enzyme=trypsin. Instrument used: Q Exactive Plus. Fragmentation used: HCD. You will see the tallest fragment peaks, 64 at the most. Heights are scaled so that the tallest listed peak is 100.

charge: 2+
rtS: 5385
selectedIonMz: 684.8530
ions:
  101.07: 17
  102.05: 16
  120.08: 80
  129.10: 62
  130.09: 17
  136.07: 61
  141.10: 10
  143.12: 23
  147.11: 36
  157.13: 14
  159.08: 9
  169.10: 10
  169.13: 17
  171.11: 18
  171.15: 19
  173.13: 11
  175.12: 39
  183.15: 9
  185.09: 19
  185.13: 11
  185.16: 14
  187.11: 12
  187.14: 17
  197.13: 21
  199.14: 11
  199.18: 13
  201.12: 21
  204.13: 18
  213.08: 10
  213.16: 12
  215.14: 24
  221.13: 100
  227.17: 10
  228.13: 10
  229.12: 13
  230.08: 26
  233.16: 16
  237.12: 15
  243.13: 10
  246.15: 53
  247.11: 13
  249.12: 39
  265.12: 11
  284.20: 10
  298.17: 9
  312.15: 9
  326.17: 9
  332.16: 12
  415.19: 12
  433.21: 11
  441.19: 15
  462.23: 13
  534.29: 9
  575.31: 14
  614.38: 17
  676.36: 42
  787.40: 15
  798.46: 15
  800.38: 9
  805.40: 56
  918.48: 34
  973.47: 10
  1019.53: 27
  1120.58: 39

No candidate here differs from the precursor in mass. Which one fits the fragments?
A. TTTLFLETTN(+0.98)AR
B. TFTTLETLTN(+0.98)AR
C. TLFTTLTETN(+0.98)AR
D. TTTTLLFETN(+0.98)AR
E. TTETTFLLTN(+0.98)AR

Answer: B

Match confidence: confident, 99%
Ion assignments:
- 102.05: imm. E
- 120.08: imm. F
- 175.12: y1
- 187.14: int. TL-CO
- 197.13: int. TL-H2O
- 215.14: int. TL
- 221.13: a2
- 243.13: int. LE
- 246.15: y2
- 249.12: b2
- 332.16: b3-H2O
- 433.21: b4-H2O
- 462.23: y4
- 575.31: y5
- 676.36: y6
- 805.40: y7
- 918.48: y8
- 1019.53: y9
- 1120.58: y10